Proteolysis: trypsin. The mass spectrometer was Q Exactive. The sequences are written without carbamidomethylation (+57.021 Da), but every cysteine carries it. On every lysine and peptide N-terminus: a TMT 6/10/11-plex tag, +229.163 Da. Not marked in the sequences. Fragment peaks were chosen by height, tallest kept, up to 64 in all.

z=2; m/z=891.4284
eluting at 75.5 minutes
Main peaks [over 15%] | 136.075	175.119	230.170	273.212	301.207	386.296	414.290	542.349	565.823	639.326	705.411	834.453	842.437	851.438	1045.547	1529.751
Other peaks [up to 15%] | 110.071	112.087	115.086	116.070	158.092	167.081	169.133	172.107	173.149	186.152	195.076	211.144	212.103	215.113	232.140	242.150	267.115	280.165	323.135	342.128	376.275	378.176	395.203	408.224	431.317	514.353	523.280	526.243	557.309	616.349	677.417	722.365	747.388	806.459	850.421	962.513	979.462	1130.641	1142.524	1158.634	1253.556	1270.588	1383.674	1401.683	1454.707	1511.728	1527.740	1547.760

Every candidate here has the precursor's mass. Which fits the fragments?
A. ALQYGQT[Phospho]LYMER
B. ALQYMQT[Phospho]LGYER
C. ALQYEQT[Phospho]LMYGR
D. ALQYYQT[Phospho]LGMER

ALQYEQT[Phospho]LMYGR (C). Matched b and y ions per candidate: 5 for A, 5 for B, 11 for C and 5 for D.

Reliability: 0.99
Matched peaks:
230.17,intact tag
301.21,b1
542.35,b3
842.44,prec-H3PO4^2+
414.29,b2
273.21,a1
834.45,b5
705.41,b4
175.12,y1
136.08,imm(Y)
1045.55,b7-H3PO4
639.33,y5
386.30,a2
158.09,y1-NH3
1142.52,y9-H3PO4
850.42,y7-H3PO4
962.51,b6
1383.67,y11-H3PO4
514.35,a3
395.20,y3
526.24,y4
677.42,a4
232.14,y2
1270.59,y10-H3PO4
378.18,y3-NH3
215.11,y2-NH3
722.37,y6-H3PO4
979.46,y8-H3PO4
1158.63,b8-H3PO4
806.46,a5
242.15,internal LQ
112.09,imm(R-NH3)